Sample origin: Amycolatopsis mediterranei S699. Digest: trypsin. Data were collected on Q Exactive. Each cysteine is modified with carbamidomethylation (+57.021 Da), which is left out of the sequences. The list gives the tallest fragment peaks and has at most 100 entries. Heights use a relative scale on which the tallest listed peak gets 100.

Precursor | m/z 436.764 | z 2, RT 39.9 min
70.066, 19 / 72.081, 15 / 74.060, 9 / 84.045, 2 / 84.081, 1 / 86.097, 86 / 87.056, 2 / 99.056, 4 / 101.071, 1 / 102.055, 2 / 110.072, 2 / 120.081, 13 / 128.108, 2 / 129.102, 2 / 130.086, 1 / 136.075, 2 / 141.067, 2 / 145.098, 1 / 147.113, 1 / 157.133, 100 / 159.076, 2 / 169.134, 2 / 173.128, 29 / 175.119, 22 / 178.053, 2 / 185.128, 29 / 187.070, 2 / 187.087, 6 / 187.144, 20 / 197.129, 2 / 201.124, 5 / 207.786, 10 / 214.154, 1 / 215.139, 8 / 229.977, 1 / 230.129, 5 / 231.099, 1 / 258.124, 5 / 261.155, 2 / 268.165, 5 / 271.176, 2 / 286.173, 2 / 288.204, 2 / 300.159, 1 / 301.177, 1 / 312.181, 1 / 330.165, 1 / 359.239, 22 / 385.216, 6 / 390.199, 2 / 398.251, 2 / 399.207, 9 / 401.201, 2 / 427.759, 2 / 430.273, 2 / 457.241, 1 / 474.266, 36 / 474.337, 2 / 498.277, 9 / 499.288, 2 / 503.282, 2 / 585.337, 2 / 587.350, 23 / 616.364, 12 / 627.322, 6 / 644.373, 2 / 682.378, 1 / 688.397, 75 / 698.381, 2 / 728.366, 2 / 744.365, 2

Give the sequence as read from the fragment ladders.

Precursor neutral mass is 871.513 Da (m/z 436.764, charge state 2+).

Stepping through the y ions from the C-terminus, beginning from water plus a proton (19.018):
y1 175.119: +156.101 = R
y2 288.204: +113.085 = L/I
y3 359.239: +71.035 = A
y4 474.266: +115.027 = D
y5 587.350: +113.084 = L/I
y6 688.397: +101.047 = T
From the last y ion to the intact peptide (MH+): 184.12 = a mass that would fit A + L/I

Start at 1.007 (a proton) and follow the b series from the N-terminus:
b2 185.128: +184.121 = a mass that would fit A + L/I
b3 286.173: +101.045 = T

What the steps support is [184.121 Da]TLDALR; they leave the rest open. Mass does not tell L from I, so L stands for either.

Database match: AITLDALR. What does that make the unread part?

184.121: AI, 184.121 by calculation
Calculated mass 871.513 Da; observed 871.513 Da.

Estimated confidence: 99%
Matched peaks: y1 175.119; y2 288.204; y3 359.239; y4 474.266; y5 587.350; y6 688.397; b2 185.128; b3 286.173; y2-NH3 271.176; y4-NH3 457.241; b3-H2O 268.165; a2 157.133; precursor-H2O 2+ 427.759; internal DA-CO 159.076; internal DA 187.070; internal IT-CO 187.144; internal IT-H2O 197.129; internal IT 215.139; internal TLD 330.165; internal TLDA 401.201; T immonium 74.060; L/I immonium 86.097